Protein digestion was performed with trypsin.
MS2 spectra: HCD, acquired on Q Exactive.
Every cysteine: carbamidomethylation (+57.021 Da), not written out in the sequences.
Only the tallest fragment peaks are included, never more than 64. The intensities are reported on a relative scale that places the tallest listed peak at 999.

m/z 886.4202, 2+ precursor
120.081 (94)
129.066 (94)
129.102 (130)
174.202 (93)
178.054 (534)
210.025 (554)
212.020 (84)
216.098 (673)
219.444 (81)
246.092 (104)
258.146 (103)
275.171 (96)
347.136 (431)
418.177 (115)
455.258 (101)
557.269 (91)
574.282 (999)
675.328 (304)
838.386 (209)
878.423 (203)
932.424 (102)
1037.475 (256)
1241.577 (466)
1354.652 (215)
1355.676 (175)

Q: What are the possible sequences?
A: TNMALGFAQYTPSDQK
Estimated probability: 99%

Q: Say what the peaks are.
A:
y5	574.282
b2	216.098
y11	1241.577
b3	347.136
y6	675.328
y9	1037.475
y12	1354.652
y7	838.386
y1-18	129.102
b4	418.177
NM internal	246.092
y2-17	258.146
y2	275.171
immonium F	120.081

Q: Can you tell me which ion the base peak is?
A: The annotation at m/z 574.282 is y5, which stands for the last 5 residues (PSDQK), charge 1+.

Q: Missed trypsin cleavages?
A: Missed cleavages: none.

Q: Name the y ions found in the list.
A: y2, y5, y6, y7, y9, y11 and y12.

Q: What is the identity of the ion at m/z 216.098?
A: m/z 216.098: b2, the first 2 residues (TN), charge 1+.